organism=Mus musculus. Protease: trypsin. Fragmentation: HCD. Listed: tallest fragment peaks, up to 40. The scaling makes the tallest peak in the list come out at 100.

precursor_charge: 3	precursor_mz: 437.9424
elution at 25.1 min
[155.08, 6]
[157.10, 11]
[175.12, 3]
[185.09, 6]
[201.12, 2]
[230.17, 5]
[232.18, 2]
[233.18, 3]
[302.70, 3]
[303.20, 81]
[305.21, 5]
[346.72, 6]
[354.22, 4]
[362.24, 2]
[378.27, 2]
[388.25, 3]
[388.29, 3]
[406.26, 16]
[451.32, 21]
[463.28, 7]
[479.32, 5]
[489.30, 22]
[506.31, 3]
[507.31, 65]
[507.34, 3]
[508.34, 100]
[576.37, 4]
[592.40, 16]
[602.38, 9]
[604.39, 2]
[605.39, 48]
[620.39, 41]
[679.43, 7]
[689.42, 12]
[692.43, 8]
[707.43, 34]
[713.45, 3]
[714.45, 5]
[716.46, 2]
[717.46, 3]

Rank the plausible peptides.
(tmtpro)-TTISPGK(tmtpro)
Conf.: confident

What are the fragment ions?
451.32 [y1+] | 508.34 [y2+] | 605.39 [y3+] | 303.20 [y3++] | 692.43 [y4+] | 346.72 [y4++] | 406.26 [b1+] | 507.31 [b2+] | 620.39 [b3+] | 707.43 [b4+] | 489.30 [b2-H2O+] | 602.38 [b3-H2O+] | 689.42 [b4-H2O+] | 378.27 [a1+] | 479.32 [a2+] | 592.40 [a3+] | 679.43 [a4+] | 155.08 [internal PG] | 157.10 [internal SP-CO] | 185.09 [internal SP] | 201.12 [internal IS] | 305.21 [intact tag]

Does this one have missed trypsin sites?
It has none.

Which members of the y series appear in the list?
y1, y2, y3 and y4.

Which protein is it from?
NAD-dependent protein deacetylase sirtuin-2 (Sirt2, Q8VDQ8), residues 365 to 371.

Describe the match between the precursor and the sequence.
The calculated m/z comes out at 437.9424, for an error of -0.1 ppm.